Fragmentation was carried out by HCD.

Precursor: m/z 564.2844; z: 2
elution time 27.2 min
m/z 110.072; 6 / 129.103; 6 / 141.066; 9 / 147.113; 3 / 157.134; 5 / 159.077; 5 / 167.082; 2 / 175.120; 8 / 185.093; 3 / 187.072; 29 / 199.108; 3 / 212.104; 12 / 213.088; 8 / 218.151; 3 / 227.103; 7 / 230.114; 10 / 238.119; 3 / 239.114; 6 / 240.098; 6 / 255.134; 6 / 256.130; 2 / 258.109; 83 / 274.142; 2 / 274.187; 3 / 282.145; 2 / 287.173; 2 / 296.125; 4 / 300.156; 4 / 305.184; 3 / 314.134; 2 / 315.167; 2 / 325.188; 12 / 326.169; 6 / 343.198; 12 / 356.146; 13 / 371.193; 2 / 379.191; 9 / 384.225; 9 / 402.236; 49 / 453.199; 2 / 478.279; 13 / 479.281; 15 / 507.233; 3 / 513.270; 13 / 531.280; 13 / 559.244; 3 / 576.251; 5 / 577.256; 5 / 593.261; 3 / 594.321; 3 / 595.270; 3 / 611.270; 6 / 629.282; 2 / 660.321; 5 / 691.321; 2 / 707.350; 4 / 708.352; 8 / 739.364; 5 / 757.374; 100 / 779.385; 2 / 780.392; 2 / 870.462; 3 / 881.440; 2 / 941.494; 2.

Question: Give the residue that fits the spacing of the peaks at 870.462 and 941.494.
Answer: For a gap of 71.032, the match is alanine (A), with residue mass 71.037.

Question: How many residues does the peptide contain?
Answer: Residues: 11.

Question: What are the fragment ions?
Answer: 129.10 y1-H2O; 147.11 y1; 159.08 a2; 167.08 int PS-H2O; 185.09 int PS; 187.07 b2; 199.11 int PE-CO; 218.15 y2; 227.10 int PE; 230.11 a3; 238.12 int PSA-H2O; 240.10 b3-H2O; 256.13 int PSA; 258.11 b3; 287.17 y3-H2O; 296.13 int EPS-H2O; 300.16 int DAL; 305.18 y3; 314.13 int EPS; 343.20 a4; 356.15 int PEE; 371.19 b4; 379.19 y7++; 384.23 y4-H2O; 402.24 y4; 453.20 int PEEP; 513.27 y5-H2O; 531.28 y5; 611.27 int PEEPSA; 660.32 y6; 739.36 y7-H2O; 757.37 y7; 870.46 y8; 941.49 y9

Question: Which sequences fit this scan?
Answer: ADALPEEPSAK (secure, 99%)

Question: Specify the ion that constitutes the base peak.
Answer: What appears at m/z 757.374 is y7, namely the last 7 residues (PEEPSAK), charge 1+.

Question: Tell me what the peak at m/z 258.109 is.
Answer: m/z 258.109, ion b3, the first 3 residues (ADA), charge 1+.

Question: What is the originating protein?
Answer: Ubiquitin carboxyl-terminal hydrolase 14 (USP14, P54578), residues 75 to 85.